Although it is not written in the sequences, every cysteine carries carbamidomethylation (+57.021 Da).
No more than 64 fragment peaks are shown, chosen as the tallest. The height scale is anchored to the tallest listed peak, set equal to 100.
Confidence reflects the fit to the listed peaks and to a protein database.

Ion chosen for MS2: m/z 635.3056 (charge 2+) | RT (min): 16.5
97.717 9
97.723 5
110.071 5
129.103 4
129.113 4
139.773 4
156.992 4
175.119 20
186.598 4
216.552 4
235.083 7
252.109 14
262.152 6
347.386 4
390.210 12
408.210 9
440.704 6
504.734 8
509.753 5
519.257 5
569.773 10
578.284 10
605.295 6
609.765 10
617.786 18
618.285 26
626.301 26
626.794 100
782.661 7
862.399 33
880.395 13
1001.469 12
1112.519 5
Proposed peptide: NHRGSAQEQSR
ID confidence: 0.99
Elemental formula: C48H80N22O19 | Explained intensity: 75% | Bond coverage: 7 of 10 | From protein: Filaggrin (FLG, P20930)
Peak annotations:
110.071 immonium H
129.113 immonium R
175.119 y_1
235.083 b_2-NH3
252.109 b_2
262.152 y_2
390.210 y_3
408.210 b_3
440.704 b_8²⁺
504.734 b_9²⁺
509.753 y_9²⁺
519.257 y_4
569.773 y_10-NH3²⁺
578.284 y_10²⁺
605.295 b_6-H2O
626.301 prec-H2O²⁺
626.794 prec-NH3²⁺
862.399 y_8
880.395 b_8
1001.469 y_9-NH3

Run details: Taxonomy: Homo sapiens. Sample conditions: material: healthy skin; clinical group: healthy volunteer. Digest: trypsin. The peptide ions were fragmented by HCD; the mass spectrometer was Q Exactive.